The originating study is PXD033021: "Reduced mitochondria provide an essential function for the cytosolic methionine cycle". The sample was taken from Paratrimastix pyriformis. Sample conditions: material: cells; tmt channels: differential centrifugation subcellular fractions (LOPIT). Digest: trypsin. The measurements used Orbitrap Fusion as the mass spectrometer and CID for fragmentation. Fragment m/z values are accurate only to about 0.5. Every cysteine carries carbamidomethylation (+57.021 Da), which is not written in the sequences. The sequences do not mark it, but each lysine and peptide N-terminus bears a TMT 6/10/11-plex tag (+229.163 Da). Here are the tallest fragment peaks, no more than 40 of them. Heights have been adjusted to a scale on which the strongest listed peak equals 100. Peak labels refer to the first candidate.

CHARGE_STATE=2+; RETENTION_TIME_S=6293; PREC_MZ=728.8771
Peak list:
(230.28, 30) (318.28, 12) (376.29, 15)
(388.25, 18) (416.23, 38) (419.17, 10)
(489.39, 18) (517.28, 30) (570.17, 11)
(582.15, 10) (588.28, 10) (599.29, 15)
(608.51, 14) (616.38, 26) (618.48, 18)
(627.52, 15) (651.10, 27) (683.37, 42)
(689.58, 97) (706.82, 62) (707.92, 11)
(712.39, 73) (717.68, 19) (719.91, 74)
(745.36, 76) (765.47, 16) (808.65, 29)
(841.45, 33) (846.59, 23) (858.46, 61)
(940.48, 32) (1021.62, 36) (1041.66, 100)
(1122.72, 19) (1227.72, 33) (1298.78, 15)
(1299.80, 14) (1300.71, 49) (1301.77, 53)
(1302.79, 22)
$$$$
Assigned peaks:
| m/z | ion |
|---|---|
| 599.29 | y4 |
| 712.39 | y5 +I |
| 841.45 | y6 +E |
| 940.48 | y7 +V |
| 1041.66 | y8 +T |
| 416.23 | b1 +W |
| 517.28 | b2 +T |
| 616.38 | b3 +V |
| 745.36 | b4 +E |
| 858.46 | b5 +I |
| 1021.62 | b6 +Y |
| 1122.72 | b7 +T |
| 419.17 | y3-NH3 |
| 388.25 | a1 |
| 489.39 | a2 |
| 588.28 | a3 |
| 719.91 | p-H2O++ |
Candidate: WTVEIYTCR (confidence 99%)
Modified residues: only the fixed ones; Formula: C63[13C]4H102N15[15N]O18S; Precursor mass error: +0.9 ppm; Matched intensity: 51%; Bond coverage: 7 of 8; Source protein: RING-type domain-containing protein (PAPYR_6404, A0ABQ8UFE7); Species: Paratrimastix pyriformis; Observed mass: 1455.740 Da